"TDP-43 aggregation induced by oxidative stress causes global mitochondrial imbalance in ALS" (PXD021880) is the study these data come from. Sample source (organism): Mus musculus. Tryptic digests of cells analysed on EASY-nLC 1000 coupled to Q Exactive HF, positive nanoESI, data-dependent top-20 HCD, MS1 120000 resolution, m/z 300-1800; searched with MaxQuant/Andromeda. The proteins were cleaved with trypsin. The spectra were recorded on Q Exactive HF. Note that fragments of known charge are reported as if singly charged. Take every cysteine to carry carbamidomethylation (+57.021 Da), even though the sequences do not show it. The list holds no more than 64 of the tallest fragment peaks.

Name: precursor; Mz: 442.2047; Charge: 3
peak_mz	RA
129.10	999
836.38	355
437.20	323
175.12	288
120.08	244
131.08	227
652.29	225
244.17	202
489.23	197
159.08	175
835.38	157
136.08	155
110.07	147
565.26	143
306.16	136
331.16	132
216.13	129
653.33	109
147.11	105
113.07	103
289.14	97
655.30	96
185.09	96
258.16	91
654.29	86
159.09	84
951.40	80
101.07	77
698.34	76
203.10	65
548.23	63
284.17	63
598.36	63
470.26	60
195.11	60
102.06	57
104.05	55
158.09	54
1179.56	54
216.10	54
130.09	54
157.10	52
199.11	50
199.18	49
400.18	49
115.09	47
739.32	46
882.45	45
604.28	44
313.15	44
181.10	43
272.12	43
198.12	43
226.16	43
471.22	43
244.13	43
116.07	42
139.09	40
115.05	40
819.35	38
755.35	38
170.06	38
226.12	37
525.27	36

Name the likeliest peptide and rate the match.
{"ASSKDPSSQMMR": "99%"}

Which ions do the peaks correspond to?
y_1 = 175.12, y_2 = 306.16, y_3 = 437.20, y_4 = 565.26, y_5 = 652.29, y_6 = 739.32, y_7 = 836.38, y_8 = 951.40, b_2 = 159.08, b_5 = 489.23, y_1-NH3 = 158.09, y_4-NH3 = 548.23, y_7-NH3 = 819.35, b_5-H2O = 471.22, a_2 = 131.08, internal PSS = 272.12, internal SKD-H2O = 313.15, internal SKD = 331.16, internal PSSQ = 400.18, Imm-Q = 101.07, Imm-M = 104.05

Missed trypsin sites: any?
The peptide has 1, after K4.

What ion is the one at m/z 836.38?
m/z 836.38 corresponds to y_7, i.e. the last 7 residues (PSSQMMR), charge 1+.

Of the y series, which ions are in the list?
y1, y2, y3, y4, y5, y6, y7 and y8.

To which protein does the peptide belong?
ATP-dependent RNA helicase DDX54 (Ddx54, Q8K4L0), residues 581 to 592.